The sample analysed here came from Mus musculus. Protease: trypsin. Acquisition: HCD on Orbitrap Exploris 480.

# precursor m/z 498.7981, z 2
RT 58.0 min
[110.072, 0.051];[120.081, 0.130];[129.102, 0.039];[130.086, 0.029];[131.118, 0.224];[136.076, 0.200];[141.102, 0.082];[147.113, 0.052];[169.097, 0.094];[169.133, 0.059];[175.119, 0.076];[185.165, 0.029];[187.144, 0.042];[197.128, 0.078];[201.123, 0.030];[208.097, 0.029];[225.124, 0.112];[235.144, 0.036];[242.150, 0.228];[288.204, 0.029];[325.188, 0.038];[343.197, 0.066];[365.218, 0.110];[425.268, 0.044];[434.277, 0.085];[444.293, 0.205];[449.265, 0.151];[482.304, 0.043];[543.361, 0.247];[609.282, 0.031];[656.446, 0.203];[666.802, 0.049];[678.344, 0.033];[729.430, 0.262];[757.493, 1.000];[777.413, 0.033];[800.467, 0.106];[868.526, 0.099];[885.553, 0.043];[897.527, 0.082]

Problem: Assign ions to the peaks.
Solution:
  129.102 y1-H2O
  130.086 y1-NH3
  147.113 y1
  169.133 a2
  197.128 b2
  365.218 b4
  449.265 y8++
  729.430 y6
  800.467 y7
  897.527 y8

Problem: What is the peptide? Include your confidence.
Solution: VPAPWLSVK
Chance of being right: 0.99
Also possible: none

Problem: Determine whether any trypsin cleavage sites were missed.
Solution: No missed sites.

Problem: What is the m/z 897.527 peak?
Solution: The peak at m/z 897.527 is assigned to y8, which represents the last 8 residues (PAPWLSVK), charge 1+.

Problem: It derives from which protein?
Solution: AP-2 complex subunit alpha-1 (Ap2a1, P17426), residues 252 to 260; the same sequence is also encoded elsewhere (other genes: 1).